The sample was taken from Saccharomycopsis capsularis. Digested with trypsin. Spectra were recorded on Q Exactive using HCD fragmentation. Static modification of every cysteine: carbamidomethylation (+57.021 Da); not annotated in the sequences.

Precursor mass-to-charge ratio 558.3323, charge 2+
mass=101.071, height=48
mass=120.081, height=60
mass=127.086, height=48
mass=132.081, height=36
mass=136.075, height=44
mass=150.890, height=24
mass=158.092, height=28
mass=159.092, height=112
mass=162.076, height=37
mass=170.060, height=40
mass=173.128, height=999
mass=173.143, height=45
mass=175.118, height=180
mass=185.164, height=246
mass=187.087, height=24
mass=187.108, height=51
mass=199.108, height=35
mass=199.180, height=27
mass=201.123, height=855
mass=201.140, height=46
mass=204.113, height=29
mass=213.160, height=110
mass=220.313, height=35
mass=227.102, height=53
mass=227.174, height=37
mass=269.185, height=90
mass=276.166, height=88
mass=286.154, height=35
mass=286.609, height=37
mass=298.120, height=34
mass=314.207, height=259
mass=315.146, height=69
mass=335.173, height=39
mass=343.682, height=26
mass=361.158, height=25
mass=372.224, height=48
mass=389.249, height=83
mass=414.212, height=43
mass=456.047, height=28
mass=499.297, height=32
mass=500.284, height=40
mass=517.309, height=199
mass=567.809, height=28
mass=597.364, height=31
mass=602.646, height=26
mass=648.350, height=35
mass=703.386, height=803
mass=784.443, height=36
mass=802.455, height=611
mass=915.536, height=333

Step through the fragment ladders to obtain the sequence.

For precursor m/z 558.3323 and charge 2+: neutral mass 1114.650 Da.

The y-ion series, read from the C-terminus, with a start of 19.018 (water plus a proton):
y1 175.118: +156.100 = R
y2 276.166: +101.048 = T
y3 389.249: +113.083 = L/I
y4 517.309: +128.060 = Q
y5 703.386: +186.077 = W
y6 802.455: +99.069 = V
y7 915.536: +113.081 = L/I
MH+ minus the last y ion: 200.12 = a gap (could be L/I + S, or T + V, in either order)

From the N-terminus, the b series, with one proton (1.007) as its origin:
b2 201.123: +200.116 = a gap (could be L/I + S, or T + V, in either order)
b3 314.207: +113.084 = L/I

Result: [gap 200.116]LVWQLTR, incomplete where a mass is shown. Any L could be I.

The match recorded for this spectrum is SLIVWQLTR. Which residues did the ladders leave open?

200.116 Da is SL, whose residues add up to 200.116.
The peptide's calculated mass is 1114.650 Da.

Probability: 99%
Peak identities:
- 101.071: imm(Q)
- 158.092: y1-NH3
- 159.092: imm(W)
- 173.128: a2
- 175.118: y1
- 185.164: int. IV-CO
- 199.180: int. LI-CO
- 201.123: b2
- 213.160: int. IV
- 227.174: int. LI
- 276.166: y2
- 286.154: int. VW
- 314.207: b3
- 315.146: int. WQ
- 343.682: y5-NH3++
- 372.224: y3-NH3
- 389.249: y3
- 414.212: int. VWQ
- 499.297: y4-H2O
- 500.284: y4-NH3
- 517.309: y4
- 703.386: y5
- 784.443: y6-H2O
- 802.455: y6
- 915.536: y7